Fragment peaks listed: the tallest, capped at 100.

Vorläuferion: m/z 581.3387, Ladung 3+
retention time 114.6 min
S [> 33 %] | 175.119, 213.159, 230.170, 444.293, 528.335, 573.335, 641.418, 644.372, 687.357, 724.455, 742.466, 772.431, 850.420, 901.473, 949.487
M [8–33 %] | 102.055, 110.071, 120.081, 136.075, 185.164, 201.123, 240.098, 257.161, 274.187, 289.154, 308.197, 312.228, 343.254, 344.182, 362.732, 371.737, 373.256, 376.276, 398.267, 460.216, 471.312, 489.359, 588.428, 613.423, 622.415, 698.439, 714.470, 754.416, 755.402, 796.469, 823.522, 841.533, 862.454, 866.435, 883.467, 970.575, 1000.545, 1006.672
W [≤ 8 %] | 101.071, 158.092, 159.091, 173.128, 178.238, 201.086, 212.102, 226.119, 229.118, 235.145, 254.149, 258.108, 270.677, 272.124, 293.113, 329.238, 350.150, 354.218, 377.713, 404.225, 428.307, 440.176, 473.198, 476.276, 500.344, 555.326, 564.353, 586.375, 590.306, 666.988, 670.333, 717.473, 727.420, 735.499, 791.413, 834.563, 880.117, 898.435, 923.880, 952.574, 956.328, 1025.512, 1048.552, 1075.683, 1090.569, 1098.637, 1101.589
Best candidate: [TMT6plex]-IQGLTVEQAEAVVR
Reliability: 99%
PTMs: a TMT 6/10/11-plex tag on the N-terminus | Calculated mass: 1740.9937 Da | Precursor mass error: +0.3 ppm | Backbone bonds with an ion: 13 of 13 | Protein match: AAA+ ATPase domain-containing protein (DYNC1H1, A0ABI7XU61) | Protein positions: 3924-3937 | Order not shown by the fragments: none
Peak identities: 175.119 (y1+); 274.187 (y2+); 373.256 (y3+); 444.293 (y4+); 573.335 (y5+); 644.372 (y6+); 772.431 (y7+); 901.473 (y8+); 1000.545 (y9+); 1101.589 (y10+); 343.254 (b1+); 471.312 (b2+); 528.335 (b3+); 641.418 (b4+); 742.466 (b5+); 841.533 (b6+); 970.575 (b7+); 1098.637 (b8+); 158.092 (y1-NH3+); 257.161 (y2-NH3+); 555.326 (y5-H2O+); 754.416 (y7-H2O+); 755.402 (y7-NH3+); 377.713 (y7-H2O++); 883.467 (y8-H2O+); 724.455 (b5-H2O+); 823.522 (b6-H2O+); 952.574 (b7-H2O+); 500.344 (a3+); 613.423 (a4+); 714.470 (a5+); 173.128 (internal TV-CO); 201.086 (internal AE); 201.123 (internal TV); 229.118 (internal VE); 240.098 (internal EQ-H2O); 258.108 (internal EQ); 272.124 (internal AEA); 101.071 (imm Q); 102.055 (imm E); 230.170 (intact tag)

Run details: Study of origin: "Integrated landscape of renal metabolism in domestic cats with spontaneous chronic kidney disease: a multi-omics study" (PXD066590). Source species: Felis catus. Recorded for this sample: material: kidney medulla. Digestion of the proteins employed trypsin. Spectra were acquired on Orbitrap Fusion Lumos.